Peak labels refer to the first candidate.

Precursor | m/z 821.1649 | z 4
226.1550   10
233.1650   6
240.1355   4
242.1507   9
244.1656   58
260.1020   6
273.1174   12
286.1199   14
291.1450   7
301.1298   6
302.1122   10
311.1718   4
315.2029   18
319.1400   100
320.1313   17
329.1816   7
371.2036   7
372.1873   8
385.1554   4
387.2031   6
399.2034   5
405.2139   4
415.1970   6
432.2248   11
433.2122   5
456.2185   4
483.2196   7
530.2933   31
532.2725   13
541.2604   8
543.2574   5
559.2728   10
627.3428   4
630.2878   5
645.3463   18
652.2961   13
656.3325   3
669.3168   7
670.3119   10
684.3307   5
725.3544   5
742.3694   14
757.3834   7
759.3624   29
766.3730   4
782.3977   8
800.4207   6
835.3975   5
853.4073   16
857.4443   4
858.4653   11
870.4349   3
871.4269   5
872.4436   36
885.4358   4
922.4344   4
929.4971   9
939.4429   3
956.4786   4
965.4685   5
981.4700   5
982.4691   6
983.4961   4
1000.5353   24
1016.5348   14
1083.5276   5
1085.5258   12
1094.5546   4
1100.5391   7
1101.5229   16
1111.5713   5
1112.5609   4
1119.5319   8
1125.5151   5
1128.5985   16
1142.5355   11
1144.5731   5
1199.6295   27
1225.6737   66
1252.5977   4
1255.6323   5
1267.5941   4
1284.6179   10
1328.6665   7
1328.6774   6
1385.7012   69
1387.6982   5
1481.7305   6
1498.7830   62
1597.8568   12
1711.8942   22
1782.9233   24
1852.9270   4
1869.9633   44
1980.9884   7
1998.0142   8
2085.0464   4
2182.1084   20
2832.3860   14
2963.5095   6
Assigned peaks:
mz,ion
244.1656,y2 +PK
315.2029,y3 +A
530.2933,y5 +SQ
759.3624,y7 +ND
872.4436,y8 +L
1000.5353,y9 +K
1128.5985,y10 +Q
1199.6295,y11 +A
1328.6774,y12 +E
1385.7012,y13 +G
1498.7830,y14 +L
1597.8568,y15 +V
1711.8942,y16 +N
1782.9233,y17 +A
1869.9633,y18 +S
1998.0142,y19 +Q
2085.0464,y20 +S
2182.1084,y21 +P
766.3730,y22 3+ +D
2963.5095,y28
319.1400,b3 +NGF
432.2248,b4 +I
1100.5391,b10
1284.6179,b12 +PS
226.1550,y2-H2O
1111.5713,y10-NH3
656.3325,y12-NH3 2+
1852.9270,y18-NH3
1980.9884,y19-NH3
2832.3860,y27-H2O
301.1298,b3-H2O
302.1122,b3-NH3
415.1970,b4-NH3
543.2574,b5-NH3
630.2878,b6-NH3
1267.5941,b12-NH3
291.1450,a3
1094.5546,precursor 3+
242.1507,internal IQ
273.1174,internal SAN
311.1718,internal IQS-H2O
329.1816,internal IQS
372.1873,internal SANV
Ranked matches:
1. NGFIQSLKD[Dehydrated]DPSQSANVLGEAQKLNDSQAPK (40%)
2. NGFIQSLKDD[Dehydrated]PSQSANVLGEAQKLNDSQAPK (40%)
Localization is not certain.
Measured neutral mass: 3280.630 Da

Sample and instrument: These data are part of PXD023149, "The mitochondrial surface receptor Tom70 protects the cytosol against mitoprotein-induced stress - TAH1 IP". The sample originates from Saccharomyces cerevisiae. Recorded for this sample: material: cell lysate; extract: GFP-Trap immunoprecipitate. The peptides come from proteins digested with trypsin. Instrument: Q Exactive HF. Fragments with a clear isotope pattern were recalculated as singly charged ions.